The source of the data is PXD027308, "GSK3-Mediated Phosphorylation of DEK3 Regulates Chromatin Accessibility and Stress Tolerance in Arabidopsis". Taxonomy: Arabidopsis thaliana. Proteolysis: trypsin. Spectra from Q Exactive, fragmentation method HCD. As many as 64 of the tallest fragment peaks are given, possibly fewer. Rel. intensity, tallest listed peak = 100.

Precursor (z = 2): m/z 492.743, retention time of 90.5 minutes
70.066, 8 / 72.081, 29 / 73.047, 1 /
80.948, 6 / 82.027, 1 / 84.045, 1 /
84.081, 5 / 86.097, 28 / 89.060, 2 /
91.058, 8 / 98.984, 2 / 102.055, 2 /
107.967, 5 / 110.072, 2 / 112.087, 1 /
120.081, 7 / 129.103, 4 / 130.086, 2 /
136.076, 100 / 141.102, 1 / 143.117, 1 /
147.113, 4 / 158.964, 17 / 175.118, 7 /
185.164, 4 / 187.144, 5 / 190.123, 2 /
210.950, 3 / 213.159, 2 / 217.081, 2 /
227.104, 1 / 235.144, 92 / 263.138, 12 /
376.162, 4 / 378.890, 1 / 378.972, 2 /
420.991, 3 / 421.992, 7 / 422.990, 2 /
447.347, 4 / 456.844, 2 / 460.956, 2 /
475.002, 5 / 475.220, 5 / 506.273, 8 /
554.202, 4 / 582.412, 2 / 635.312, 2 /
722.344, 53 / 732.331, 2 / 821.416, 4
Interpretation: YVSELW[Dioxidation]R, 90%
Modified residues: dioxidation on W6 | Calculated monoisotopic mass: 983.4712 Da | Matched intensity: 73% | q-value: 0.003 | Measured neutral mass: 983.471 Da | Stretches of unproven order: L5-W6
Peaks accounted for:
y1	175.118
y3	506.273
y4	635.312
y5	722.344
y6	821.416
b2	263.138
y2-NH3	376.162
a2	235.144
int SE	217.081
imm V	72.081
imm E-H2O	84.045
imm L/I	86.097
imm E	102.055
imm R-NH3	112.087
imm Y	136.076